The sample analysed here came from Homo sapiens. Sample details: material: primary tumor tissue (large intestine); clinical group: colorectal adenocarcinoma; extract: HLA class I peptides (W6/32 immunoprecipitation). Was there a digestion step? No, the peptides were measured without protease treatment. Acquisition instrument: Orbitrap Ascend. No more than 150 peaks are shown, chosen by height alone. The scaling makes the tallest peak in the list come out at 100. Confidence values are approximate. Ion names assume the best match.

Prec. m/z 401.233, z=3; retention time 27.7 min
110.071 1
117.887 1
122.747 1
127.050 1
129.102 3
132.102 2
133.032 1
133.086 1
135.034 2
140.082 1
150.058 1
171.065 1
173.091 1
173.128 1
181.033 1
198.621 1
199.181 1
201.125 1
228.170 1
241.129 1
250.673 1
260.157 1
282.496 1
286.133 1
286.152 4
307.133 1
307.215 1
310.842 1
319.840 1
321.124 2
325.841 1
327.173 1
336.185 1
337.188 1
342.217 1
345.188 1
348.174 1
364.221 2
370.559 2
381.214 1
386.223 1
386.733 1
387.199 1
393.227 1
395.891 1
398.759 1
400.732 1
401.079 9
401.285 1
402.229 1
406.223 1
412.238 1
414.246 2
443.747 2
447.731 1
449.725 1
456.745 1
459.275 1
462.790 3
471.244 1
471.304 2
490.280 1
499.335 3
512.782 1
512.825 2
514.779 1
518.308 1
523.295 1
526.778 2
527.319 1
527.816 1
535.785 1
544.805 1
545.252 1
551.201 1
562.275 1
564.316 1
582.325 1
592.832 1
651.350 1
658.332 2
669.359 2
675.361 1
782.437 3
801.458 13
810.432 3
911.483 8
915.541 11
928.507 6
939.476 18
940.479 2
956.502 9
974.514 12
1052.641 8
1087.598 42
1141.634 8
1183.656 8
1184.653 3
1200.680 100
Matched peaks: y1 (150.058), y4 (562.275), y5 (675.361), y8^2+ (523.295), b2 (286.152), b3 (414.246), b6^2+ (398.759), b7^2+ (462.790), b8 (1052.641), y4-17 (545.252), y5-17 (658.332), y8-17^2+ (514.779), b3-18^2+ (198.621), b8-17^2+ (518.308)
Peptide call: REKLIRQQM (90%)
Modified residues: none; Backbone bonds with an ion: 8 of 8; Protein: Switch-associated protein 70 (SWAP70, Q9UH65); Residues: 393-401; Taxon: Homo sapiens; Observed mass: 1200.677 Da; Order not shown by the fragments: none